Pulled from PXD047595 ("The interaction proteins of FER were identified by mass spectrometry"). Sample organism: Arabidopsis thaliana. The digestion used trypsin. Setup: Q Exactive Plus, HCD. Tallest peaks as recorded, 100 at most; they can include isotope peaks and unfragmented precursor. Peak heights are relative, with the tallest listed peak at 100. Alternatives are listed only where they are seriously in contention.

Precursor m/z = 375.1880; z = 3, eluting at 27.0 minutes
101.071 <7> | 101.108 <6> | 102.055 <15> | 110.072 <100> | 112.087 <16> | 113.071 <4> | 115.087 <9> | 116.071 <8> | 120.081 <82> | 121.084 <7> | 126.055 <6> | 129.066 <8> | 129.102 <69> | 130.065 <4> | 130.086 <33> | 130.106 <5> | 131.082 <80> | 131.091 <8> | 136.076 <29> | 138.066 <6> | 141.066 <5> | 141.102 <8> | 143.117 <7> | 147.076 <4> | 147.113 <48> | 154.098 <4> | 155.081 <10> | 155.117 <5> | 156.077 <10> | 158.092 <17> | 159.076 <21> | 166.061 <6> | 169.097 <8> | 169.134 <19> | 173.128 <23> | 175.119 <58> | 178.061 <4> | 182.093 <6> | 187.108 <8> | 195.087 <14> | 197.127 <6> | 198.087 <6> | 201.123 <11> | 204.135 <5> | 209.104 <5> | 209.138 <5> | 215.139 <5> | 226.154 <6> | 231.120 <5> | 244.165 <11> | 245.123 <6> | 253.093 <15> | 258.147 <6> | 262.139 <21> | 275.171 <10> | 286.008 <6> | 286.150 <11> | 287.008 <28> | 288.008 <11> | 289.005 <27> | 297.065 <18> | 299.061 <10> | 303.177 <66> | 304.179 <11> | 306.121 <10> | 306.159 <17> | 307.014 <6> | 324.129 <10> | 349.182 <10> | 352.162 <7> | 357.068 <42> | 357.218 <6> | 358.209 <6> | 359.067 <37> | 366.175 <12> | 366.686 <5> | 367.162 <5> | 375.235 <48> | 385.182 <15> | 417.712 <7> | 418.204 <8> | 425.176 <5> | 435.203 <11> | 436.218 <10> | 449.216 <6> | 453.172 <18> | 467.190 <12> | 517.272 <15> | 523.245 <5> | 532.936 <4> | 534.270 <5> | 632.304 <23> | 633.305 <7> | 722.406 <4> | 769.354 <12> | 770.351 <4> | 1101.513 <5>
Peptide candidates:
* SAPVHDVDQR | high, 99%
PTMs: none
Formula: C46H74N16O17
Precursor error: +0.3 ppm
Share of listed intensity explained: 33%
Backbone bonds with an ion: 7 of 9
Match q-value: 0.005
Peak labels:
101.071 → immonium Q
110.072 → immonium H
112.087 → immonium R-NH3
131.082 → a2
141.066 → b2-H2O
158.092 → y1-NH3
159.076 → b2
175.119 → y1
286.150 → y2-NH3
303.177 → y2
304.179 → y2 iso1
352.162 → int VHD
385.182 → y6^2+
418.204 → y3
449.216 → int PVHD
467.190 → int HDVD
517.272 → y4
632.304 → y5
633.305 → y5 iso1
769.354 → y6
770.351 → y6 iso1